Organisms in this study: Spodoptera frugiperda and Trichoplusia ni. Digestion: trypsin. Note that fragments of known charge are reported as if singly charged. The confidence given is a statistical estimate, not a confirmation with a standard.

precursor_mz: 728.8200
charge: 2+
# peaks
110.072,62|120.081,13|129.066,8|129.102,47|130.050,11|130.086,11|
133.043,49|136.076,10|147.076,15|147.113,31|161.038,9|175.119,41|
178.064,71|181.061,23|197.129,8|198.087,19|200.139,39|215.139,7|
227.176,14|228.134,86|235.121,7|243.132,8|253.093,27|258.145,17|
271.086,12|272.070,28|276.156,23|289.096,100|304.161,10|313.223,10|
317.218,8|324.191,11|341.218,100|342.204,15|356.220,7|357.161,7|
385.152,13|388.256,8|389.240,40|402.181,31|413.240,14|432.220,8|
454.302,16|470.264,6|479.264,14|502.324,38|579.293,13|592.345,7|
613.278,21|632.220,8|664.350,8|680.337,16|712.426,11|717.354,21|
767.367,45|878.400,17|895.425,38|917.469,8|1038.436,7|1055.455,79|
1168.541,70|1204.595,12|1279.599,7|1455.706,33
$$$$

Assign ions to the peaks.
175.119 → y(1)
304.161 → y(2)
432.220 → y(3)
579.293 → y(4)
680.337 → y(5)
767.367 → y(6)
895.425 → y(7)
1055.455 → y(8)
1168.541 → y(9)
289.096 → b(2)
402.181 → b(3)
878.400 → y(7)-NH3
1038.436 → y(8)-NH3
271.086 → b(2)-H2O
272.070 → b(2)-NH3
385.152 → b(3)-NH3
133.043 → a(1)
120.081 → imm F

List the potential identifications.
C(+57.02)QLC(+57.02)QSTFQER [99%]

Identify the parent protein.
SFRICE_012583 (LOC118280996, A0A2H1V5G6, Spodoptera frugiperda), residues 99 to 109.